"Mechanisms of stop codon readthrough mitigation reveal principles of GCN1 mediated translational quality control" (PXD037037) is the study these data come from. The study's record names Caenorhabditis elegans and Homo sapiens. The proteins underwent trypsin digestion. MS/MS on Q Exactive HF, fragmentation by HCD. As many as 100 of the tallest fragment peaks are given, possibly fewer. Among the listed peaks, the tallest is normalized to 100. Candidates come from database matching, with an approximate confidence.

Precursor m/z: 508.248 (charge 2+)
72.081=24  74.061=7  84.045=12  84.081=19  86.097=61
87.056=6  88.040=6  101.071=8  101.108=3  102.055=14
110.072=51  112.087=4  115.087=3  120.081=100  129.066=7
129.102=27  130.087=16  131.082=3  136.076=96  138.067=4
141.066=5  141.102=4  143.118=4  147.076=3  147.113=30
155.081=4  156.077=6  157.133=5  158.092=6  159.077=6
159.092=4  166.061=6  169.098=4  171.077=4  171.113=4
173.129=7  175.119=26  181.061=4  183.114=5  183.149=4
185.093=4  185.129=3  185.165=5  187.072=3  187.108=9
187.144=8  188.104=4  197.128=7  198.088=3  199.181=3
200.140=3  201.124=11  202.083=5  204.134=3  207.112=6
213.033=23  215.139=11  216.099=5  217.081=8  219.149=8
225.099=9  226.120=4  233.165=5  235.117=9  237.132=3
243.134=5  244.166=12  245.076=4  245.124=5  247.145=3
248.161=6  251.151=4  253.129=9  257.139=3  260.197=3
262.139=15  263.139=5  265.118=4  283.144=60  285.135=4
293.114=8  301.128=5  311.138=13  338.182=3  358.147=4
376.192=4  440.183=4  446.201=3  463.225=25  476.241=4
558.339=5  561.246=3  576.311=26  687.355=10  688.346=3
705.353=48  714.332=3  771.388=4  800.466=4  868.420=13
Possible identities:
- FYEISNSR (prob. 99%)
PTMs: none | Calculated monoisotopic mass: 1014.4771 Da | Bond coverage: 6 of 7 | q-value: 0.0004 | Source protein: NADH dehydrogenase [ubiquinone] 1 alpha subcomplex subunit 12 (CELE_Y116A8C.30, E8MDW0) | Taxon: Caenorhabditis elegans | Observed mass: 1014.481 Da
Marked peaks: 120.081 (immonium F), 136.076 (immonium Y), 86.097 (immonium L/I), 283.144 (a(2)), 705.353 (y(6)), 576.311 (y(5)), 175.119 (y(1)), 463.225 (y(4)), 102.055 (immonium E), 311.138 (b(2)), 868.420 (y(7)), 84.045 (immonium E-H2O), 201.124 (int. IS), 215.139 (int. EI-CO), 687.355 (y(6)-H2O), 293.114 (int. YE), 173.129 (int. IS-CO), 87.056 (immonium N), 158.092 (y(1)-NH3), 183.114 (int. IS-H2O), 202.083 (int. SN), 243.134 (int. EI), 245.124 (y(2)-NH3), 112.087 (immonium R-NH3), 265.118 (int. YE-CO), 440.183 (b(3)), 376.192 (y(3)), 446.201 (y(4)-NH3)